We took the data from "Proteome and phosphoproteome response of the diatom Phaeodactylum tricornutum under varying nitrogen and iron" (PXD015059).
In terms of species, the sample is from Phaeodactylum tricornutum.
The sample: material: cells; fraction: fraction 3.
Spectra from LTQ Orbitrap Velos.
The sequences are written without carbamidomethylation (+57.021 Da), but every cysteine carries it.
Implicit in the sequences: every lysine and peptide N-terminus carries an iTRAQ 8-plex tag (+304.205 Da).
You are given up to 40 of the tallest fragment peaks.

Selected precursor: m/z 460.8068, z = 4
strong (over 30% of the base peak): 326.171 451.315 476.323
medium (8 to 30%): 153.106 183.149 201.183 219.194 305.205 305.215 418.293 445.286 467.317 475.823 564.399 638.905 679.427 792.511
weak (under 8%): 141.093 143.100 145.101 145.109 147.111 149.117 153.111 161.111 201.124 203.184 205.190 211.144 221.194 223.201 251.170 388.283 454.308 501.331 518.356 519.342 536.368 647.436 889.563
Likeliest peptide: ITKPLDLK, 0.99
Modified residues: only the fixed ones | Molecular formula: C64[13C]21H150N19[15N]3O21 | Theoretical neutral mass: 1839.1961 Da | Mass error: +1.1 ppm | Intensity explained: 70% | Observed mass: 1839.198 Da | Residues the ladder does not order: none
Ion assignments: 451.315 -> y1 | 564.399 -> y2 | 679.427 -> y3 | 792.511 -> y4 | 889.563 -> y5 | 445.286 -> y5²⁺ | 418.293 -> b1 | 519.342 -> b2 | 476.323 -> b3²⁺ | 638.905 -> b6²⁺ | 501.331 -> b2-H2O | 467.317 -> b3-H2O²⁺ | 183.149 -> internal PL-CO | 211.144 -> internal PL | 326.171 -> internal PLD | 305.215 -> whole tag